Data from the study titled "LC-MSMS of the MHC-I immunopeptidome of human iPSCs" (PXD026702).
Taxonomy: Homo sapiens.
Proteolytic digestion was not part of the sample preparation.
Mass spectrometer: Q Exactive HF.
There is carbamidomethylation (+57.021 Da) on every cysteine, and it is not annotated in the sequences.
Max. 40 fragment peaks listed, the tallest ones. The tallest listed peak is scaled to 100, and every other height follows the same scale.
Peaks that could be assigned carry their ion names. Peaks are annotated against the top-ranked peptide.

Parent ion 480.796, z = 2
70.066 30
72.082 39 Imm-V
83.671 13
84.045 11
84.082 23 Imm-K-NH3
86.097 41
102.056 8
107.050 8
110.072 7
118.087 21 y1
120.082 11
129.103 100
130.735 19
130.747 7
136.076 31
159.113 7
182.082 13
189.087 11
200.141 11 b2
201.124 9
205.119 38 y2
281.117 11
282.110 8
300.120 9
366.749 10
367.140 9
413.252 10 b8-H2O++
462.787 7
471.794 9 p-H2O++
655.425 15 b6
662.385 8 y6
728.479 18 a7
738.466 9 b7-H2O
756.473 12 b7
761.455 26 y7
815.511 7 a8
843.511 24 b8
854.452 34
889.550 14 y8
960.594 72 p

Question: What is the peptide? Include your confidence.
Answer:
* AKVRTVTSV	almost certain

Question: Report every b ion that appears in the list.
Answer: b2, b6, b7 and b8.

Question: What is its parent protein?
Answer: Ras-like protein family member 11B (RASL11B, Q9BPW5), residues 240 to 248.

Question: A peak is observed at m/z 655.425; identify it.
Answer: The peak at m/z 655.425 belongs to b6, i.e. the first 6 residues (AKVRTV), charge 1+.

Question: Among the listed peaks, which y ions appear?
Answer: y1, y2, y6, y7 and y8.